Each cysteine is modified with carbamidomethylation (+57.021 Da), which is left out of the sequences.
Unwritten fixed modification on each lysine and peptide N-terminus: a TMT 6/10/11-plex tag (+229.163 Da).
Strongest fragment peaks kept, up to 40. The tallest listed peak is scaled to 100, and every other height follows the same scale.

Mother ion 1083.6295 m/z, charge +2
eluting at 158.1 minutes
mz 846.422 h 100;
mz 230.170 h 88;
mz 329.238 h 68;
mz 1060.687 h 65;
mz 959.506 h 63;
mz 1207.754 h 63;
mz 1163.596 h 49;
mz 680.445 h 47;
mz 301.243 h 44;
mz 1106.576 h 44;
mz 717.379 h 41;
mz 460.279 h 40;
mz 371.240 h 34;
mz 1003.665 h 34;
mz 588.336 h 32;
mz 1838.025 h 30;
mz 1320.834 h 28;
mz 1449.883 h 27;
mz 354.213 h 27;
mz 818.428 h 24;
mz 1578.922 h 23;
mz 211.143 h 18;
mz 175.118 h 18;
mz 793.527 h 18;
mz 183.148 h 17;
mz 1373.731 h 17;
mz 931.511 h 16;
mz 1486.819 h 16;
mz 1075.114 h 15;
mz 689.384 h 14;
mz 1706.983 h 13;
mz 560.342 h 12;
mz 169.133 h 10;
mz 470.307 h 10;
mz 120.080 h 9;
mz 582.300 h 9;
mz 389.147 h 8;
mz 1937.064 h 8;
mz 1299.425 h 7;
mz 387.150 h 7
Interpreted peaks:
175.12  y1
371.24  y3
470.31  y4
680.45  y6
793.53  y7
1003.67  y9
1060.69  y10
1207.75  y11
1320.83  y12
1449.88  y13
1578.92  y14
1706.98  y15
1838.03  y16
329.24  b1
460.28  b2
588.34  b3
717.38  b4
846.42  b5
959.51  b6
1106.58  b7
1163.60  b8
1373.73  b10
1486.82  b11
354.21  y3-NH3
301.24  a1
560.34  a3
689.38  a4
818.43  a5
931.51  a6
1075.11  prec-NH3++
183.15  int(PI-CO)
211.14  int(PI)
387.15  int(QEE)
389.15  int(MQE)
120.08  F immonium
230.17  intact tag
Best hit: VMQEEIFGPILPIVPVR (99%)
PTMs: only the fixed ones; Theoretical neutral mass: 2165.2485 Da; Precursor error: -1.9 ppm; Protein match: Aldehyde dehydrogenase (ALDH3A2, A0ABI7XY13); Protein's organism: Felis catus; Measured neutral mass: 2165.244 Da; Order taken from the database: P9-I10, P12-I13, P15-V16

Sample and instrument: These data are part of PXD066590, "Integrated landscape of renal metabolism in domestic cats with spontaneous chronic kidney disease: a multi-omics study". The origin of the sample is Felis catus. Sample conditions: material: kidney cortex. The digesting enzyme was trypsin. The spectra were recorded on Orbitrap Fusion Lumos.